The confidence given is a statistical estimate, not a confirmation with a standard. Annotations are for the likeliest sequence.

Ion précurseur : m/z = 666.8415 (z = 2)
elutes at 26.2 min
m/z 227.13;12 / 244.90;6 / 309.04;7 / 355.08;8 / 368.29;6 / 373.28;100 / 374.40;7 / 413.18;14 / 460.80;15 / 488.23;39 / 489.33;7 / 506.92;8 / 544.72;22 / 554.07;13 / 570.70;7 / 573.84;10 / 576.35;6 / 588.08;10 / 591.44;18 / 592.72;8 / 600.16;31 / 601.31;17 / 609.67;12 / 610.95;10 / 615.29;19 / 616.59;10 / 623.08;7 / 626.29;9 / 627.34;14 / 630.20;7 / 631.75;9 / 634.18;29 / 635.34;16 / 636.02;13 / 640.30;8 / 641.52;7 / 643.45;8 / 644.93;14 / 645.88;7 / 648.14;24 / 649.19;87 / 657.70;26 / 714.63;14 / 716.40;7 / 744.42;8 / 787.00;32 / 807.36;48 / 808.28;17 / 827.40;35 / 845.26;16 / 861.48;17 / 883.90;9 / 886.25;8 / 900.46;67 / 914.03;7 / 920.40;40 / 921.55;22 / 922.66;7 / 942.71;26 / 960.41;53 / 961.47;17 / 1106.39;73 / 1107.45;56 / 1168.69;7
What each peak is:
373.28	y3
488.23	y4
807.36	y7
920.40	y8
460.80	y8²⁺
1106.39	y10
227.13	b2
413.18	b4
960.41	b9
827.40	b8-H2O
657.70	parent-H2O²⁺
374.40	y3+i
489.33	y4+i
808.28	y7+i
921.55	y8+i
961.47	b9+i
1107.45	y10+i
ID: LLGEIM[Oxidation]TADPEK - 90%
Molecular formula: C57H97N13O21S
Error: +3.1 ppm
Cleavages seen: 5 of 11
Taxon: Trypanosoma brucei
Measured neutral mass: 1331.668 Da

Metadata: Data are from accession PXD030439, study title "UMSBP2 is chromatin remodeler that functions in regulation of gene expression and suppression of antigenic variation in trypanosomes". Sample: Trypanosoma brucei. Sample details: material: cell lysate; treatment: affinity pull-down with TbUMSBP2 bait; extract: high-salt eluate, SDS-PAGE gel band, tryptic digest. Proteins were digested with trypsin. How were the spectra acquired? On LTQ Orbitrap, using CID. Fragment m/z values are accurate only to about 0.5.